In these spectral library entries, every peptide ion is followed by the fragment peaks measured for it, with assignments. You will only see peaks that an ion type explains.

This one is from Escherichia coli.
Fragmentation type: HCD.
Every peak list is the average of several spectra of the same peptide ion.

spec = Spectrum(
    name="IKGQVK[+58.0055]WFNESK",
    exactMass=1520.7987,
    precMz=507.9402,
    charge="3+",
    ions=[(120.081, 12, "F immonium"), (129.102, 100, "y1-H2O+"), (130.086, 10, "y1-NH3+"), (141.102, 7, "b3-H2O++"), (147.113, 14, "y1+"), (159.092, 6, "W immonium"), (216.134, 4, "y2-H2O+"), (234.145, 22, "y2+"), (242.186, 3, "b2+"), (285.156, 3, "int. GQV"), (345.177, 4, "y3-H2O+"), (363.186, 3, "y3+"), (413.251, 2, "int. KGQV"), (477.230, 7, "y4+"), (603.302, 3, "y9-H2O++"), (624.298, 12, "y5+"), (631.816, 4, "y10-H2O++"), (695.862, 5, "y11-H2O++"), (810.377, 17, "y6+")]
)
Match probability: 0.99

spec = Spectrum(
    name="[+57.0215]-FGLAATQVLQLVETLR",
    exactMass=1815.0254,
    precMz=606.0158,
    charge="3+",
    ions=[(175.120, 32, "y1+"), (177.104, 37, "a1+"), (212.105, 9, "int. TQ-H2O"), (214.157, 9, "int. LQ-CO"), (230.116, 12, "int. TQ"), (242.152, 39, "int. LQ"), (262.121, 52, "b2+"), (288.206, 22, "y2+"), (375.206, 45, "b3+"), (389.253, 42, "y3+"), (446.244, 67, "b4+"), (517.281, 35, "b5+"), (518.296, 71, "y4+"), (600.320, 42, "b6-H2O+"), (617.367, 100, "y5+"), (728.378, 24, "b7-H2O+"), (730.453, 83, "y6+"), (746.390, 34, "b7+"), (827.441, 12, "b8-H2O+"), (840.499, 10, "y7-H2O+"), (841.485, 30, "y7-NH3+"), (845.456, 39, "b8+"), (858.510, 92, "y7+"), (971.595, 42, "y8+")]
)
Match probability: 0.99

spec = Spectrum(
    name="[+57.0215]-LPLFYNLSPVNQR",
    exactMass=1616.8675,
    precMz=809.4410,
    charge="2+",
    ions=[(120.082, 28, "F immonium"), (136.077, 12, "Y immonium"), (143.119, 100, "a1+"), (158.094, 3, "y1-NH3+"), (175.120, 18, "y1+"), (183.151, 26, "int. PL-CO"), (211.146, 34, "int. PL"), (240.173, 13, "a2+"), (268.168, 20, "b2+"), (358.216, 21, "int. PLF"), (381.252, 20, "b3+"), (417.224, 6, "y3+"), (425.183, 5, "int. FYN"), (500.326, 8, "a4+"), (528.323, 14, "b4+"), (596.321, 6, "y5-NH3+"), (613.347, 49, "y5+"), (635.320, 5, "int. PLFYN"), (691.387, 5, "b5+"), (700.379, 57, "y6+"), (805.428, 7, "b6+"), (813.462, 26, "y7+"), (927.508, 47, "y8+"), (1090.570, 50, "y9+"), (1237.645, 46, "y10+"), (1350.724, 22, "y11+"), (1447.779, 24, "y12+")]
)
Match probability: 0.99

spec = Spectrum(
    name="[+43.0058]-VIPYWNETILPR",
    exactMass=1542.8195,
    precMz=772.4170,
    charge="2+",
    ions=[(115.087, 28, "a1+"), (136.076, 13, "Y immonium"), (143.082, 41, "b1+"), (159.092, 16, "W immonium"), (175.119, 10, "y1+"), (183.149, 4, "int. IP-CO"), (211.144, 4, "int. IP"), (228.171, 2, "a2+"), (233.128, 65, "int. PY-CO"), (244.093, 2, "int. NE"), (255.145, 5, "y2-NH3+"), (256.166, 12, "b2+"), (261.123, 41, "int. PY"), (272.172, 32, "y2+"), (301.130, 2, "int. WN"), (322.155, 4, "int. YW-CO"), (350.150, 3, "int. YW"), (353.218, 2, "b3+"), (368.229, 2, "y3-NH3+"), (385.256, 22, "y3+"), (430.171, 2, "int. WNE"), (447.203, 9, "int. PYW"), (498.339, 8, "y4+"), (506.267, 2, "y8-NH3++"), (561.245, 6, "int. PYWN"), (599.387, 23, "y5+"), (635.833, 2, "y10-H2O++"), (636.325, 6, "y10-NH3++"), (644.837, 22, "y10++"), (690.287, 6, "int. PYWNE"), (701.380, 3, "y11++"), (710.418, 2, "y6-H2O+"), (728.429, 16, "y6+"), (791.334, 3, "int. PYWNET"), (825.446, 3, "y7-NH3+"), (842.472, 46, "y7+"), (1010.541, 2, "y8-H2O+"), (1011.527, 4, "y8-NH3+"), (1028.551, 74, "y8+"), (1191.614, 29, "y9+"), (1270.654, 2, "y10-H2O+"), (1271.647, 3, "y10-NH3+"), (1288.667, 100, "y10+")]
)
Match probability: 0.99

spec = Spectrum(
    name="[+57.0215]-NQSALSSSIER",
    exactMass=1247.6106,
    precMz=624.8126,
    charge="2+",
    ions=[(101.071, 12, "Q immonium"), (144.077, 20, "a1+"), (172.072, 12, "b1+"), (175.119, 41, "y1+"), (272.134, 8, "a2+"), (283.103, 17, "b2-NH3+"), (300.130, 32, "b2+"), (370.134, 9, "b3-NH3+"), (440.187, 13, "b4-H2O+"), (504.280, 8, "y4+"), (530.275, 10, "y10-H2O++"), (591.309, 22, "y5+"), (678.341, 66, "y6+"), (791.426, 42, "y7+"), (862.463, 44, "y8+"), (949.493, 100, "y9+"), (1057.473, 7, "b10-NH3+")]
)
Match probability: 0.99